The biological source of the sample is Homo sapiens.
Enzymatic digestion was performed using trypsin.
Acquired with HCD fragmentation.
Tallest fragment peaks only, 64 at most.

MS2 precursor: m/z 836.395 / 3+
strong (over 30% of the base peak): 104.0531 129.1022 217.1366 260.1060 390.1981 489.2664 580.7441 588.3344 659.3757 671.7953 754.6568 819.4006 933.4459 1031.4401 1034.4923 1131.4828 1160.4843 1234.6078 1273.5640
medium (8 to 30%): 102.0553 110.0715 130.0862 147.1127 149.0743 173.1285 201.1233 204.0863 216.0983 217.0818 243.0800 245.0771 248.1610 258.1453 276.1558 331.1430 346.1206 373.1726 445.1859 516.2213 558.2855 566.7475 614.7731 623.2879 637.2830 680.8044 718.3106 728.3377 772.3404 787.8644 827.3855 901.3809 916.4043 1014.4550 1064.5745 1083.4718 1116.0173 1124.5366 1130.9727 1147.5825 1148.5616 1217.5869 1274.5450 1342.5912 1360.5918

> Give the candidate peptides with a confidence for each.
{"MQAARC(+57.02)PTDELSLTNC(+57.02)AVVNEK": "99%"}

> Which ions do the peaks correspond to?
1034.4923 y_9 | 580.7441 b_10++ | 390.1981 y_3 | 489.2664 y_4 | 933.4459 y_8 | 260.1060 b_2 | 1234.6078 y_11 | 104.0531 M immonium | 1160.4843 b_10 | 819.4006 y_7 | 671.7953 b_12-H2O++ | 659.3757 y_6 | 588.3344 y_5 | 1031.4401 b_9 | 129.1022 y_1-H2O | 1273.5640 b_11 | 1124.5366 y_20++ | 680.8044 b_12++ | 516.2213 b_9++ | 1147.5825 y_10 | 147.1127 y_1 | 331.1430 b_3 | 637.2830 b_11++ | 916.4043 b_8 | 718.3106 b_6 | 1360.5918 b_12 | 201.1233 internal LS | 1342.5912 b_12-H2O | 558.2855 b_5 | 1217.5869 y_11-NH3 | 243.0800 b_2-NH3 | 216.0983 internal TN | 102.0553 E immonium | 130.0862 y_1-NH3 | 373.1726 y_3-NH3 | 258.1453 y_2-H2O | 1116.0173 y_20-NH3++ | 245.0771 internal DE | 728.3377 b_13-H2O++ | 276.1558 y_2 | 787.8644 b_14++ | 346.1206 internal NC(+57.02)A | 173.1285 internal LS-CO | 445.1859 internal NC(+57.02)AV | 217.0818 internal TD

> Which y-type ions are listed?
y1, y2, y3, y4, y5, y6, y7, y8, y9, y10, y11 and y20.